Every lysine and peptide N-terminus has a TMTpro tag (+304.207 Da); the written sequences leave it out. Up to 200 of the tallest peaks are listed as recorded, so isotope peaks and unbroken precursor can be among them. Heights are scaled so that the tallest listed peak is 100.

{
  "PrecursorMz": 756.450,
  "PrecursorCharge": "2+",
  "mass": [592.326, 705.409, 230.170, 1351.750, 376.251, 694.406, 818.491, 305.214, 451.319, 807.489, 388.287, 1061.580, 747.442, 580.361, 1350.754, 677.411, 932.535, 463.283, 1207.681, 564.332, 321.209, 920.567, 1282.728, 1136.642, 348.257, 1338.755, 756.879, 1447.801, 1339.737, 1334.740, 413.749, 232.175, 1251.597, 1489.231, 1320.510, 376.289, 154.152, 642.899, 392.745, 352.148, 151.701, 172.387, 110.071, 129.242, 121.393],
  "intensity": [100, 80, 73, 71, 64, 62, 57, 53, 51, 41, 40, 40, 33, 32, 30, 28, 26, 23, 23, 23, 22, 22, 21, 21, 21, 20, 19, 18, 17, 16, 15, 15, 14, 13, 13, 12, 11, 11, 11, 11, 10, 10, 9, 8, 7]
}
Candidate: ASEILNEK - 99%
PTMs: only the fixed ones; Molecular formula: C54[13C]14H116N12[15N]4O21; Calculated monoisotopic mass: 1510.8852 Da; Explained intensity: 59%; Source protein: Nebulin (Neb, A0A571BF58); Protein's organism: Mus musculus; Residues the ladder does not order: none
Peaks accounted for: 592.326 -> b3, 705.409 -> b4, 376.251 -> b1, 694.406 -> y3, 818.491 -> b5, 305.214 -> intact tag, 451.319 -> y1, 807.489 -> y4, 1061.580 -> b7, 747.442 -> p-H2O++, 580.361 -> y2, 677.411 -> a4, 932.535 -> b6, 463.283 -> b2, 564.332 -> a3, 920.567 -> y5, 1136.642 -> y7, 348.257 -> a1

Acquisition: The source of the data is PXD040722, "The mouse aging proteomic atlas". Source organism: Mus musculus. Sample details: strain: C57BL/6J; genotype: wild type; mixed in run: ages 6, 15, 24 and 30 months. The protease used was trypsin. The instrument used was Orbitrap Fusion Lumos.